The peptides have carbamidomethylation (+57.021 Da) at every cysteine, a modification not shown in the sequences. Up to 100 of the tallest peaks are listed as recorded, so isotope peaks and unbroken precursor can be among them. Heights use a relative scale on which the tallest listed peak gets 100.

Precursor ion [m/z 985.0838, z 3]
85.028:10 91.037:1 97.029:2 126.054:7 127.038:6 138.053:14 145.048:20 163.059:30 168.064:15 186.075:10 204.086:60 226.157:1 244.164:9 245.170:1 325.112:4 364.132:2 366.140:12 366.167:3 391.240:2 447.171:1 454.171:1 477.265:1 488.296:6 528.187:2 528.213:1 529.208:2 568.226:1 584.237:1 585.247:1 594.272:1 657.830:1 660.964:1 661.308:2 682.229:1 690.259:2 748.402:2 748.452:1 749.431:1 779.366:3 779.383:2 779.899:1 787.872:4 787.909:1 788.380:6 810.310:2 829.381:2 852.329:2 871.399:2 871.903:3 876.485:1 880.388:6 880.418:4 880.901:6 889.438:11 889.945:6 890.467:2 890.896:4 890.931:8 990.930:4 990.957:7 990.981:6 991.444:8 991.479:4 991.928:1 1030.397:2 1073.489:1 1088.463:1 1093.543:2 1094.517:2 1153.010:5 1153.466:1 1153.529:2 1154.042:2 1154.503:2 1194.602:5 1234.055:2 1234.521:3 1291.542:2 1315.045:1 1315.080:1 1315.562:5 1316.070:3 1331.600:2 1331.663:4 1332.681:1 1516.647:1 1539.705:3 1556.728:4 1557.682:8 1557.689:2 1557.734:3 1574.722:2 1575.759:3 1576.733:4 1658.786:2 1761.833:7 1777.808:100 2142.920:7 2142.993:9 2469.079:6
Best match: ENHTGCQPYPFPK with an N-glycan of about 1379 Da, composition not settled
Confidence in the match: highly likely, 90%
Fragment matches: 244.164 y2 | 391.240 y3 | 488.296 y4 | 748.402 y6 | 876.485 y7 | 1093.543 y9 | 1194.602 y10 | 1331.600 b11 | 226.157 y2-H2O | 364.132 b3-NH3 | 810.310 b7-NH3 | 584.237 b10-NH3 2+ | 138.053 oxonium HexNAc fragment | 168.064 oxonium HexNAc-2H2O | 186.075 oxonium HexNAc-H2O | 204.086 oxonium HexNAc | 366.140 oxonium HexHexNAc | 528.187 oxonium Hex2HexNAc | 660.964 Y2 3+ | 787.872 Y0 2+ | 990.930 Y2 2+ | 1153.010 Y4 2+ | 1234.055 Y5 2+ | 1574.722 Y0 | 1777.808 Y1 | 2142.920 Y3 | 447.171 int(TGCQ) | 245.170 y2 isotope | 661.308 Y2 3+ isotope | 788.380 Y0 2+ isotope | 991.444 Y2 2+ isotope | 1153.529 Y4 2+ isotope | 1154.042 Y4 2+ 2nd isotope

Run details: Source species: Schistosoma haematobium. Conditions of this sample: run type: fraction series; strain: Egyptian strain; extract: OFFGEL fraction, trypsin digest; fraction: 15. Peptides were generated by digestion with trypsin. Acquired on TripleTOF 5600.